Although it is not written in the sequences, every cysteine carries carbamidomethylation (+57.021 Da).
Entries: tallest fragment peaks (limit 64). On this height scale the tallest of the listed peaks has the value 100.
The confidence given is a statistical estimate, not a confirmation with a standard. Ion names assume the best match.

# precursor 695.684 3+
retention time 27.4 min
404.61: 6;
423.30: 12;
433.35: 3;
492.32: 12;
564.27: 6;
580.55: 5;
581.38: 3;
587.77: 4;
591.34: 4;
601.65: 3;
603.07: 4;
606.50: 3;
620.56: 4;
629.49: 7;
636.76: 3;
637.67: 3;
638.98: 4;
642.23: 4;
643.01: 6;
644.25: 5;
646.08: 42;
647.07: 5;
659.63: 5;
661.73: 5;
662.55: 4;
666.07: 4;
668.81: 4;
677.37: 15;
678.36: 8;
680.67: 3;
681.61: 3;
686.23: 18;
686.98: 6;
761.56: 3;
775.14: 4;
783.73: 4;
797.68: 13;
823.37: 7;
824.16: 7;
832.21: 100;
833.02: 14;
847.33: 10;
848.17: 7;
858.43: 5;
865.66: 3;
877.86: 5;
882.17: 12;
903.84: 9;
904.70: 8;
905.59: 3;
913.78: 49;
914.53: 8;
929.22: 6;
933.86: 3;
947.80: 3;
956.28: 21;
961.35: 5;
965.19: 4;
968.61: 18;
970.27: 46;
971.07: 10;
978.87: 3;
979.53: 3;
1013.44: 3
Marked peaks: 423.30: y3 +YLK, 797.68: y15++, 492.32: b4, 761.56: b7 +VVA, 832.21: b16++, 913.78: b17++ +Y, 970.27: b18++ +L, 956.28: y18-H2O++
Top hit: RGYDVVASTGNREAADYLK
Probability correct: 99%
Mods: none
Molecular formula: C89H141N27O31
Intensity explained: 41%
Backbone bonds with an ion: 5 of 18

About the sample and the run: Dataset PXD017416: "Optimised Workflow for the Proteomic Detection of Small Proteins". In terms of species, the sample is from Bacillus subtilis subsp. subtilis str. 168. Proteins were subjected to digestion with trypsin. Fragmentation technique: CID. Low-resolution MS/MS; allow 0.5 m/z on fragment masses.